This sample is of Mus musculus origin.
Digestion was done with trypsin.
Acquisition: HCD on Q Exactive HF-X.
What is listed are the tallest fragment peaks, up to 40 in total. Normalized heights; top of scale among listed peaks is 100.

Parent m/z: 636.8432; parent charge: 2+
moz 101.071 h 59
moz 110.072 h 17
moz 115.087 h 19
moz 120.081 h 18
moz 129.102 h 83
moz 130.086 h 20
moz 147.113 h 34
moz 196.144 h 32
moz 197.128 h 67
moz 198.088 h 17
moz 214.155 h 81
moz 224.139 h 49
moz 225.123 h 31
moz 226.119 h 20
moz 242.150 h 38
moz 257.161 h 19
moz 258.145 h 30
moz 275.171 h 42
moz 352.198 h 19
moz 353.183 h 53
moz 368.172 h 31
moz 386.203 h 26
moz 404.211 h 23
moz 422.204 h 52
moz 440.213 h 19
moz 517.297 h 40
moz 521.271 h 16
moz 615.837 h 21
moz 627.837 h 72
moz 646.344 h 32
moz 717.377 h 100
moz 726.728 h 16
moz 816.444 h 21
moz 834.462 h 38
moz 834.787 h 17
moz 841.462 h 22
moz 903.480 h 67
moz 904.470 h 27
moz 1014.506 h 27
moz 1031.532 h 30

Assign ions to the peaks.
[(101.071, "a1"), (129.102, "y1-H2O"), (130.086, "y1-NH3"), (147.113, "y1"), (214.155, "a2"), (224.139, "b2-H2O"), (225.123, "b2-NH3"), (242.150, "b2"), (257.161, "y2-H2O"), (258.145, "y2-NH3"), (275.171, "y2"), (352.198, "b3-H2O"), (353.183, "b3-NH3"), (386.203, "y3-H2O"), (404.211, "y3"), (440.213, "b4-NH3"), (517.297, "y4"), (627.837, "p-H2O++"), (646.344, "y5"), (717.377, "y6"), (816.444, "y7"), (903.480, "y8"), (1014.506, "y9-NH3"), (1031.532, "y9")]

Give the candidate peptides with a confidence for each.
QLQSVAELEQK, probability 99%

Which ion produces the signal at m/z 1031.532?
m/z 1031.532 is assigned as y9, that is, the last 9 residues (QSVAELEQK), charge 1+.

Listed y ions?
y1, y2, y3, y4, y5, y6, y7, y8 and y9.